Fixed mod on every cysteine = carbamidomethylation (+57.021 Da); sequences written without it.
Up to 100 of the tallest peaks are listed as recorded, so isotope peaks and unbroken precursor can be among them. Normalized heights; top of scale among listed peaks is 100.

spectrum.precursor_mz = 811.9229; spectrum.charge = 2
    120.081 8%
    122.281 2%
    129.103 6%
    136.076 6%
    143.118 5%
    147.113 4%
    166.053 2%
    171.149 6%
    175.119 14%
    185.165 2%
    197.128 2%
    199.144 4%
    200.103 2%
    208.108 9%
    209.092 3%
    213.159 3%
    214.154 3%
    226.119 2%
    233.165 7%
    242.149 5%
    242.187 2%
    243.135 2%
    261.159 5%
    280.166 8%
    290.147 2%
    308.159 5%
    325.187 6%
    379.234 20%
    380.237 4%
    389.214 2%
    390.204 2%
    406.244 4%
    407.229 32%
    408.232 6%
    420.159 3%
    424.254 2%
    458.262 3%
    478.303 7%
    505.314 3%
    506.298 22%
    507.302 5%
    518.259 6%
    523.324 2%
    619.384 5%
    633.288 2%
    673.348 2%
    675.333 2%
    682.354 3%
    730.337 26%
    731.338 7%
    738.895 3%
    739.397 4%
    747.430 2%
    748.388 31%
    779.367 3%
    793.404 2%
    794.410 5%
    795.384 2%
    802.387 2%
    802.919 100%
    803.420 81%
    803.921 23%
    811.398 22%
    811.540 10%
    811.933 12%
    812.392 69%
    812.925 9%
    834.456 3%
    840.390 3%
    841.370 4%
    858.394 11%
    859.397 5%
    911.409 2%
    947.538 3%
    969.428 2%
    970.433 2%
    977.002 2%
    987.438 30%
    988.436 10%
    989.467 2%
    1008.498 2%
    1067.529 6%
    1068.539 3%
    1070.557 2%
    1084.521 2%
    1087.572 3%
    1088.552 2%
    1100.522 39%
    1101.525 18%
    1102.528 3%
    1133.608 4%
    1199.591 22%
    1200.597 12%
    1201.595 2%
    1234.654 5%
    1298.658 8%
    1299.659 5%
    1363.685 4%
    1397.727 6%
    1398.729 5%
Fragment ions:
175.12  y1 +R
290.15  y2 +D
389.21  y3 +V
518.26  y4 +E
633.29  y5 +D
730.34  y6 +P
858.39  y7 +Q
987.44  y8 +E
1100.52  y9 +I
1199.59  y10 +V
1298.66  y11 +V
1397.73  y12 +V
226.12  b2 +QP
325.19  b3 +V
424.25  b4 +V
523.32  b5 +V
840.39  y7-H2O
841.37  y7-NH3
969.43  y8-H2O
738.90  y13-H2O^2
208.11  b2-H2O
209.09  b2-NH3
308.16  b3-NH3
406.24  b4-H2O
407.23  b4-NH3
505.31  b5-H2O
506.30  b5-NH3
619.38  b6-NH3
1087.57  b10-H2O
1088.55  b10-NH3
802.92  prec-H2O^2
171.15  internal VV-CO
185.17  internal VI-CO
197.13  internal PV
199.14  internal VV
213.16  internal VI
243.14  internal IE
408.23  b4-NH3 M+1
507.30  b5-NH3 M+1
731.34  y6 M+1
739.40  y13-H2O^2 M+1
803.42  prec-H2O^2 M+1
803.92  prec-H2O^2 M+2
859.40  y7 M+1
970.43  y8-H2O M+1
988.44  y8 M+1
1101.53  y9 M+1
1102.53  y9 M+2
1200.60  y10 M+1
1201.60  y10 M+2
1299.66  y11 M+1
1398.73  y12 M+1
Call: QPVVVIEQPDEVDR
Estimated probability: 0.99
PTMs: none | Molecular formula: C70H115N19O25 | Calculated monoisotopic mass: 1621.8312 Da | Precursor error: +0.1 ppm | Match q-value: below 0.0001 | Measured neutral mass: 1621.831 Da | Order not fixed by the main ion series: Q1-P2
Probable second peptide in the scan: FLETGELSTEELKK (2+, m/z 812.43): y1 147.11, b2 261.16, b3 390.20, y6 747.43, y7 834.46, y8 947.54, y10 1133.61, y11 1234.65

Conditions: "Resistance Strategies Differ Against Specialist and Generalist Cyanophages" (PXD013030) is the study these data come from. The sample: organism: Synechococcus; treatment: cyanophage infection. The enzyme used for digestion was trypsin. Acquisition: HCD on Q Exactive.